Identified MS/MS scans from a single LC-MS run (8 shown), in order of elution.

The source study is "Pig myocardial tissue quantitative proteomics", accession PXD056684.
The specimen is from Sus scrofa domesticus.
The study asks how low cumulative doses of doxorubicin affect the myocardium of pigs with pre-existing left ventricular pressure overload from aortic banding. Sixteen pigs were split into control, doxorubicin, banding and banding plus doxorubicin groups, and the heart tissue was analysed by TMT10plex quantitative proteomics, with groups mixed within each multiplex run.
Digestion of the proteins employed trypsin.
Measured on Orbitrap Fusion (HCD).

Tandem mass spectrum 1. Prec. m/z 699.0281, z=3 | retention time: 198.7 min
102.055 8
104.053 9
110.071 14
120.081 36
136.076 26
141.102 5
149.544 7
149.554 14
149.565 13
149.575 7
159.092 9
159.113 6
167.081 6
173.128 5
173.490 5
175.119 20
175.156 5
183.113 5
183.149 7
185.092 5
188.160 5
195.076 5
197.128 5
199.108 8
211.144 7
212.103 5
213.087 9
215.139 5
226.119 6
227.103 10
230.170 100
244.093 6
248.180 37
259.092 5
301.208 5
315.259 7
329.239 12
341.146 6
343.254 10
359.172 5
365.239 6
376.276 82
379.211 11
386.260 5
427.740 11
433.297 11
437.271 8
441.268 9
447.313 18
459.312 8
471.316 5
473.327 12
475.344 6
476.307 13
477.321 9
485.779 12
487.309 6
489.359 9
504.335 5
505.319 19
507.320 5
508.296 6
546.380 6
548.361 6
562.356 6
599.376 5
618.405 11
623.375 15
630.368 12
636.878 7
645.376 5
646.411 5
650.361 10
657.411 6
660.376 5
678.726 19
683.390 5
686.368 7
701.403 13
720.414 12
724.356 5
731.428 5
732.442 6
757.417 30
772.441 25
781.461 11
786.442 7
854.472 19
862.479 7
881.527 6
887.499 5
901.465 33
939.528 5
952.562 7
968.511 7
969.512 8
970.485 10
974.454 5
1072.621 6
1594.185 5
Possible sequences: {"[+229.1629]-VFFYDPENPPGSEVLR": "99%"}
Chemical formula: C95[13C]4H144N21[15N]O28
Error: -0.0 ppm
Matched intensity: 32%
Protein: Paraoxonase (PON1, A0A4X1TW19)
Matched peaks: 102.055: imm E, 120.081: imm F, 136.076: imm Y, 175.119: y1, 230.170: cleaved tag, 329.239: b1, 341.146: int PEN, 379.211: y7^2+, 427.740: y8^2+, 476.307: b2, 623.375: b3, 757.417: y7, 786.442: b4, 854.472: y8, 901.465: b5, 968.511: y9, 969.512: y9 iso1

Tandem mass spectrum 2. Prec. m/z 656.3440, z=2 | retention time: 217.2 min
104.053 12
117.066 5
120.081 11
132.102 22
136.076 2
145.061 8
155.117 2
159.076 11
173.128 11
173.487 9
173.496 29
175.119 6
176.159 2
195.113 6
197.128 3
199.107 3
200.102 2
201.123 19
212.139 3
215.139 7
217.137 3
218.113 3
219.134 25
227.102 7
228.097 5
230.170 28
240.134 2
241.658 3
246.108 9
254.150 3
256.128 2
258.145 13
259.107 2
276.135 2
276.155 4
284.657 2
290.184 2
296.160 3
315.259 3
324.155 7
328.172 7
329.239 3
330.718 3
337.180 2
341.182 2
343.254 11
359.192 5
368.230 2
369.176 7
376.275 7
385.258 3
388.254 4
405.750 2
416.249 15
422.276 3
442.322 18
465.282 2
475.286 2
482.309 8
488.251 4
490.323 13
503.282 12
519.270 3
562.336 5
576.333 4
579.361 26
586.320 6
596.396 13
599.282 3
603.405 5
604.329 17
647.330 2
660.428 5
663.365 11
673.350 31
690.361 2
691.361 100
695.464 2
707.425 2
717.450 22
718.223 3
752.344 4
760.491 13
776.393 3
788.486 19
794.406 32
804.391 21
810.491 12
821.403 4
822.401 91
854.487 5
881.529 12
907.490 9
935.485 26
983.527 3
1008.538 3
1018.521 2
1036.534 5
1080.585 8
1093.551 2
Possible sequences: {"[+229.1629]-WSTSMLTGSL": "99%"}
Chemical formula: C55[13C]4H95N12[15N]O18S
Error: -0.7 ppm
Matched intensity: 58%
Protein: Cytochrome c oxidase subunit 2 (COII, B9ZUV0)
Matched peaks: 104.053: imm M, 117.066: int GS-28, 132.102: y1, 145.061: int GS, 159.076: int TG, 197.128: int LT-18, 201.123: y2-18, 215.139: int LT, 219.134: y2, 228.097: int TGS-18, 230.170: cleaved tag, 246.108: int TGS, 258.145: y3-18, 276.155: y3, 359.192: y4-18, 388.254: a1, 416.249: b1, 475.286: a2, 503.282: b2, 576.333: a3, 586.320: b3-18, 604.329: b3, 663.365: a4, 673.350: b4-18, 691.361: b4, 794.406: a5, 804.391: b5-18, 822.401: b5, 907.490: a6, 935.485: b6, 1008.538: a7, 1018.521: b7-18, 1036.534: b7, 1093.551: b8
Another precursor seems to contribute: [+229.1629]-VLPGVDALSNV [z=2] - 442.322: b2, 596.396: b4, 695.464: b5, 810.491: b6, 881.529: b7

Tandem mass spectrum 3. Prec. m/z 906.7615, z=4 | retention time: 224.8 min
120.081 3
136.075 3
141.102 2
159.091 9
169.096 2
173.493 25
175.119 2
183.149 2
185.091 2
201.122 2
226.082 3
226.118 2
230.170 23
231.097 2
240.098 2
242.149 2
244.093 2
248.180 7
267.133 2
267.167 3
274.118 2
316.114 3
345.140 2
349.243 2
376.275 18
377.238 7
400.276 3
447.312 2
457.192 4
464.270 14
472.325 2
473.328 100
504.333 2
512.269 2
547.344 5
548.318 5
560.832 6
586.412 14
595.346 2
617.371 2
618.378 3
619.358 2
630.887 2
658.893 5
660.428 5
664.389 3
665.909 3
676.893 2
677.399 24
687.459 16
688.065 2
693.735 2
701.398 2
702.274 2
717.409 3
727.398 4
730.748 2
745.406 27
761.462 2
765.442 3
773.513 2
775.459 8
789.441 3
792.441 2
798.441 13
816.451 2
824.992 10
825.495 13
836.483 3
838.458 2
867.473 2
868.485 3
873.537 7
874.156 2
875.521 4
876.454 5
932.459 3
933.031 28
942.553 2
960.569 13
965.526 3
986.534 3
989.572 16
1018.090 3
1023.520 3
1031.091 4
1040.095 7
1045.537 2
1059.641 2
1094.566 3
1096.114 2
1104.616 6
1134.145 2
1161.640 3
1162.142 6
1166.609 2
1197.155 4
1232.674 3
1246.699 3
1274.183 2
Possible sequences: {"[+229.1629]-FSPPSPPGK[+229.1629]PVVTDITENAATVSWTLPK[+229.1629]": "99%"}
Chemical formula: C159[13C]12H270N35[15N]3O47
Error: -1.4 ppm
Matched intensity: 68%
Matched peaks: 120.081: imm F, 159.091: imm W, 185.091: int SP, 201.122: int VT, 226.082: int EN-18, 230.170: cleaved tag, 231.097: int TE, 244.093: int EN, 274.118: int SW, 345.140: int TEN, 349.243: a1, 376.275: y1, 377.238: b1, 464.270: b2, 473.328: y2, 512.269: int PVVTD, 586.412: y3, 677.399: b9^2+, 687.459: y4, 717.409: b10-17^2+, 727.398: b5-18, 745.406: b5, 775.459: b11^2+, 824.992: b12^2+, 825.495: b12^2+ iso1, 873.537: y5, 875.521: b13^2+, 933.031: b14^2+, 942.553: y6-18, 960.569: y6, 989.572: b15^2+, 1031.091: b16-18^2+, 1040.095: b16^2+, 1059.641: y7, 1096.114: b17-17^2+, 1104.616: b17^2+, 1161.640: b18^2+, 1162.142: b18^2+ iso1, 1197.155: b19^2+, 1232.674: b20^2+, 1274.183: b21-18^2+

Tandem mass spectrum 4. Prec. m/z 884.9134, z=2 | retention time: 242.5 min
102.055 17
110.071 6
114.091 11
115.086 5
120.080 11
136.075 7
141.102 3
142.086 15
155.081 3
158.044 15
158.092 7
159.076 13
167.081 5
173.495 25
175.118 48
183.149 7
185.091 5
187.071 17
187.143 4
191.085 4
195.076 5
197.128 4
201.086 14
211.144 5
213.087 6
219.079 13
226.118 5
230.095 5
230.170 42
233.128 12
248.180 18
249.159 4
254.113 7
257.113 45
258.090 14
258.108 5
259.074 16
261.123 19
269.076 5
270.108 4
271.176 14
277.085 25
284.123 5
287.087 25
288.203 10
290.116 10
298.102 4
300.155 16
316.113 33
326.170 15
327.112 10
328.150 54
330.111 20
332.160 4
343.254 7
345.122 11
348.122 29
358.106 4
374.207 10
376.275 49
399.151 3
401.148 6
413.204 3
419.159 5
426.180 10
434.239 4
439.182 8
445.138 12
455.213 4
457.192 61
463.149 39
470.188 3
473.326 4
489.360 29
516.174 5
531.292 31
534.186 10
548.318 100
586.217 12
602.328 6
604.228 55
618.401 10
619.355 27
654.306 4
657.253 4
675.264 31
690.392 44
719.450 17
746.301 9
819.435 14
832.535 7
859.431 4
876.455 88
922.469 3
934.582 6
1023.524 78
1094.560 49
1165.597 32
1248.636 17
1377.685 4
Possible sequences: {"[+42.0106]-VDAEM[+15.9949]AAFGEAAPYLR": "99%"}
Chemical formula: C78H117N19O26S
Error: -0.9 ppm
Matched intensity: 72%
Matched peaks: 102.055: imm E, 114.091: a1, 120.080: imm F, 136.075: imm Y, 142.086: b1, 158.092: y1-17, 159.076: int DA-28, 175.118: y1, 187.071: int DA, 191.085: int M[+15.9949]A-28, 201.086: int AE, 219.079: int M[+15.9949]A, 233.128: int PY-28, 257.113: b2, 258.108: int GEA, 259.074: int EM[+15.9949]-18, 261.123: int PY, 271.176: y2-17, 277.085: int EM[+15.9949], 288.203: y2, 290.116: int M[+15.9949]AA, 298.102: int DAE-18, 300.155: a3, 316.113: int DAE, 328.150: b3, 330.111: int AEM[+15.9949]-18, 332.160: int APY, 348.122: int AEM[+15.9949], 374.207: int PYL, 419.159: int AEM[+15.9949]A, 434.239: y3-17, 439.182: b4-18, 457.192: b4, 463.149: int DAEM[+15.9949], 531.292: y4-17, 548.318: y4, 586.217: b5-18, 602.328: y5-17, 604.228: b5, 619.355: y5, 657.253: b6-18, 675.264: b6, 690.392: y6, 746.301: b7, 819.435: y7, 859.431: y8-17, 876.455: y8, 1023.524: y9, 1094.560: y10, 1165.597: y11, 1248.636: y12-64, 1377.685: y13-64

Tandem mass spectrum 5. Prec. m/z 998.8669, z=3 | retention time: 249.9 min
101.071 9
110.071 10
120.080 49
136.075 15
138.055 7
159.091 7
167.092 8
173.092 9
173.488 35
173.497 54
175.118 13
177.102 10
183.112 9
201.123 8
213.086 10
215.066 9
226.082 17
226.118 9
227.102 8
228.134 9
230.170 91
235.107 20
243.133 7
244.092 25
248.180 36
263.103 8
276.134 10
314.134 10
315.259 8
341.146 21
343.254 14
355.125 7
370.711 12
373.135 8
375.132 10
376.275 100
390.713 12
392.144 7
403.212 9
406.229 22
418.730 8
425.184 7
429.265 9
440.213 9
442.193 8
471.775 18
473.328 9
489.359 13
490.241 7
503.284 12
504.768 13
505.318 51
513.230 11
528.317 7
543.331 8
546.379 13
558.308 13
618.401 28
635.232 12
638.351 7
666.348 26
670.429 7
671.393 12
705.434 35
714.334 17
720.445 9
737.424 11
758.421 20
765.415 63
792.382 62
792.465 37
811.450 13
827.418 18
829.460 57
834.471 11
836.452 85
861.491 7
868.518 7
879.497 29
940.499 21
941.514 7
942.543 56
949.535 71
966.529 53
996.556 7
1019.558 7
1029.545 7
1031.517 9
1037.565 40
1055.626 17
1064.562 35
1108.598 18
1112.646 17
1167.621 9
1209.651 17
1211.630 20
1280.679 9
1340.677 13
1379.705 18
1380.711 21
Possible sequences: {"[+229.1629]-AQELSALLGFQVEPDQVILSHSPMR": "99%"}
Chemical formula: C130[13C]4H217N34[15N]O40S
Error: -2.0 ppm
Matched intensity: 25%
Matched peaks: 101.071: imm Q, 110.071: imm H, 120.080: imm F, 175.118: y1, 230.170: cleaved tag, 403.212: y3, 429.265: b2, 490.241: y4, 558.308: b3, 671.393: b4, 714.334: y6, 758.421: b5, 811.450: b6-18, 827.418: y7, 829.460: b6, 940.499: y8, 942.543: b7, 1055.626: b8, 1112.646: b9, 1167.621: y10, 1379.705: y12, 1380.711: y12 iso1

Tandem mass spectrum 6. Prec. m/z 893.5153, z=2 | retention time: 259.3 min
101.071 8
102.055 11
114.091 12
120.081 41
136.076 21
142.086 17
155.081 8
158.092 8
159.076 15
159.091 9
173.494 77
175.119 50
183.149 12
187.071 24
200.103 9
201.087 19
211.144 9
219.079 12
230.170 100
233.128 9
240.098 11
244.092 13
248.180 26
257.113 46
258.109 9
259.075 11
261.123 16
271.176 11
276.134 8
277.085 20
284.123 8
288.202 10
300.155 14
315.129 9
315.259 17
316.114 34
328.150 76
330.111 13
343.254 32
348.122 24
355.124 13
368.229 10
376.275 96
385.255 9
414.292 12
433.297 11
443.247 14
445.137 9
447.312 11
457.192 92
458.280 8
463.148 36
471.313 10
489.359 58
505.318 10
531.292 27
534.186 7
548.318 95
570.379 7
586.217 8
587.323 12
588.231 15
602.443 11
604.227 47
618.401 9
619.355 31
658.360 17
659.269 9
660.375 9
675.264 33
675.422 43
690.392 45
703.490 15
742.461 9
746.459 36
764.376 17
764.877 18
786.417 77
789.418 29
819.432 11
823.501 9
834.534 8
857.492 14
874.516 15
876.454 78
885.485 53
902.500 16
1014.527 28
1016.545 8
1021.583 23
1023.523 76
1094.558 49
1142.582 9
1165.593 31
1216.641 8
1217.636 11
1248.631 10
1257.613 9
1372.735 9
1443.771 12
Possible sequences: {"[+229.1629]-LAGVTALSC[+57.0215]WLPLR": "90%"}
Chemical formula: C79[13C]4H137N20[15N]O20S
Error: -0.8 ppm
Matched intensity: 15%
Protein: Acyl-protein thioesterase 1 (LYPLA1, A0A0B8RTH9)
Matched peaks: 158.092: y1-17, 159.091: imm W, 175.119: y1, 230.170: cleaved tag, 271.176: y2-17, 288.202: y2, 315.259: a1, 343.254: b1, 368.229: y3-17, 385.255: y3, 414.292: b2, 471.313: b3, 570.379: b4, 658.360: y11^2+, 742.461: b6, 1216.641: y10, 1217.636: y10 iso1, 1372.735: y12, 1443.771: y13

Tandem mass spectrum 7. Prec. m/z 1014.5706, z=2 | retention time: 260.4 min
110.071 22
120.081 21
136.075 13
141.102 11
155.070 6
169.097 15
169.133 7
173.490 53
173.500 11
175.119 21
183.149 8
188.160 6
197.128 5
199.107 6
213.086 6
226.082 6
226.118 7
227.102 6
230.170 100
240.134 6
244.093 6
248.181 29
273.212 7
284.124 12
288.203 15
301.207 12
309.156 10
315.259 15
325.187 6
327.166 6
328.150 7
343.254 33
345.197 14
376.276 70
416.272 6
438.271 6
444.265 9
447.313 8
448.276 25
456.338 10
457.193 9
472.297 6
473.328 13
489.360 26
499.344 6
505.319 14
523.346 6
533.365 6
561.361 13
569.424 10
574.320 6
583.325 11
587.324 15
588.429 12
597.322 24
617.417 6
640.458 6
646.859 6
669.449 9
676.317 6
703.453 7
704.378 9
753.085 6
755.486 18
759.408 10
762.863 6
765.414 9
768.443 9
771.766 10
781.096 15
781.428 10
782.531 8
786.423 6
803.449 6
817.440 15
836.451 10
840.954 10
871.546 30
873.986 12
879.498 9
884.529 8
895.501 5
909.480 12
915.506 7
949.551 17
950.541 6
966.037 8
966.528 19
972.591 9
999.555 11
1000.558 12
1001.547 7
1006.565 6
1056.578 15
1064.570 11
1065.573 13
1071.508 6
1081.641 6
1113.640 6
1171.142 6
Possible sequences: {"[+229.1629]-LEDTALQILLAC[+57.0215]PVSR": "90%"}
Chemical formula: C86[13C]4H155N22[15N]O27S
Error: -1.1 ppm
Matched intensity: 18%
Matched peaks: 175.119: y1, 230.170: cleaved tag, 315.259: a1, 343.254: b1, 472.297: b2, 587.324: b3, 759.408: b5, 915.506: y8, 1000.558: b7, 1113.640: b8

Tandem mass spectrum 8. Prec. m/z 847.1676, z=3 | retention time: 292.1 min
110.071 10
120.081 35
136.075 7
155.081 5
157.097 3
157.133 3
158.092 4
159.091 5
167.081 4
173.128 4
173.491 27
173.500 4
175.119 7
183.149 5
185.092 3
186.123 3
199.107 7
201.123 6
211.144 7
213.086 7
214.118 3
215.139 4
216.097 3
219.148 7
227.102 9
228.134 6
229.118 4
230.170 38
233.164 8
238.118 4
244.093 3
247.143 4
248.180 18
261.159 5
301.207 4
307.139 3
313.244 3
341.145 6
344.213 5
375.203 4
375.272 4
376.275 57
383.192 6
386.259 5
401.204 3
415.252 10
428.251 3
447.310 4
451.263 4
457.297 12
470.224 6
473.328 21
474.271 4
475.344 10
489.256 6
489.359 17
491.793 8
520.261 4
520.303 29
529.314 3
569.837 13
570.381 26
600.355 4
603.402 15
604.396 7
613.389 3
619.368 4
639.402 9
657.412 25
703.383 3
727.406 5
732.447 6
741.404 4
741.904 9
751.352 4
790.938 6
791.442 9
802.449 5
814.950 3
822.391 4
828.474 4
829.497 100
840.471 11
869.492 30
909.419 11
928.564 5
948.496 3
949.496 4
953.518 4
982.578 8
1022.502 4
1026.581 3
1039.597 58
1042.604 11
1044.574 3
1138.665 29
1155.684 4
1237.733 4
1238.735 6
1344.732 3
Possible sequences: {"[+229.1629]-NLISPDLGVVFLNVPENLK[+229.1629]": "99%"}
Chemical formula: C112[13C]8H197N25[15N]2O32
Error: -0.7 ppm
Matched intensity: 64%
Matched peaks: 120.081: imm F, 157.097: int GV, 167.081: int SP-18, 173.128: int IS-28, 185.092: int SP, 186.123: int NV-28, 199.107: int PE-28, 201.123: int IS, 213.086: int PD, 214.118: int NV, 216.097: int EN-28, 219.148: int VF-28, 227.102: int PE, 228.134: int LN, 229.118: int DL, 230.170: cleaved tag, 233.164: int FL-28, 244.093: int EN, 247.143: int VF, 261.159: int FL, 341.145: int PEN, 344.213: b1, 375.203: int FLN, 376.275: y1, 383.192: int PDLG, 415.252: y5^2+, 457.297: b2, 474.271: int VFLN, 489.359: y2, 569.837: y8-17^2+, 570.381: b3, 603.402: y3, 639.402: b4-18, 657.412: b4, 732.447: y4, 829.497: y5, 869.492: b6, 928.564: y6, 982.578: b7, 1039.597: b8, 1042.604: y7, 1138.665: b9, 1155.684: y8, 1237.733: b10, 1238.735: b10 iso1